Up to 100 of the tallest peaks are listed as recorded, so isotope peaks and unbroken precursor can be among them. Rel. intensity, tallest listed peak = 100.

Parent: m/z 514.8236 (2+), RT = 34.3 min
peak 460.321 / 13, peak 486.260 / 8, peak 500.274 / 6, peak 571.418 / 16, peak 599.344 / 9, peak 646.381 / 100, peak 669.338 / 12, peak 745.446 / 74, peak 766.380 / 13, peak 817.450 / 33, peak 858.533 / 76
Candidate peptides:
* AVLVGESLIK	90%
Modifications: none
Elemental formula: C47H85N11O14
Calculated monoisotopic mass: 1027.6277 Da
Intensity explained: 73%
Bonds covered: 4 of 9
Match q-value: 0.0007
Measured neutral mass: 1027.633 Da
Peak assignments: 460.321: y_4; 646.381: y_6; 745.446: y_7; 858.533: y_8

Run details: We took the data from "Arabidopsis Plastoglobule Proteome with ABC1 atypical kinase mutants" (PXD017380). Biological source: Arabidopsis thaliana. Sample conditions: strain: Col-0; time: 2.5 weeks growth; medium: soil, 16 hour photoperiod. Digestion protease: trypsin. The instrument was Q Exactive.